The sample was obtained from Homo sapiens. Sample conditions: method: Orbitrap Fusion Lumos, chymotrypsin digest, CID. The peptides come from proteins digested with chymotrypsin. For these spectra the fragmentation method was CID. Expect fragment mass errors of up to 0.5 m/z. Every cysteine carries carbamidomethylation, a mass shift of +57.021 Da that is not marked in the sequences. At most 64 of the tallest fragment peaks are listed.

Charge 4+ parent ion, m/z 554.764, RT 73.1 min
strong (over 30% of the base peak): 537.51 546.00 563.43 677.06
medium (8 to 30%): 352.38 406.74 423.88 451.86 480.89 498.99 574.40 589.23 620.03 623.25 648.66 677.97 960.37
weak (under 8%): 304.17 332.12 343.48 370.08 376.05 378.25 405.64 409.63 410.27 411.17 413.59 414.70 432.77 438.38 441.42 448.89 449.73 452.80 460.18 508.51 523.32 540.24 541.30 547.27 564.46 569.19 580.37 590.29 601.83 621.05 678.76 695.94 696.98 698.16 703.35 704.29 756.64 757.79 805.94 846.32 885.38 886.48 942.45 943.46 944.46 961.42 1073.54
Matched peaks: 677.06: y13^2+; 546.00: b10^2+; 537.51: y15^3+ or b10-18^2+; 563.43: y10^2+; 648.66: y12^2+; 451.86: y13^3+; 423.88: b7-18^2+; 623.25: y17^3+; 620.03: y11^2+; 498.99: y9^2+ or y14-18^3+; 589.23: b5-18; 960.37: b9-18; 480.89: b9-18^2+; 574.40: y16-18^3+; 846.32: b7-18; 460.18: b4-18; 332.12: b3-18
Potential peptides:
1. EGYKEPCGGLEDAVNEAKHL [99%]
Modifications: only the fixed ones
Calculated monoisotopic mass: 2215.0215 Da
Backbone bonds with an ion: 5 of 19
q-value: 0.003
Observed mass: 2215.027 Da
Stretches of unproven order: E1-Y3, K4-C7, E11-L20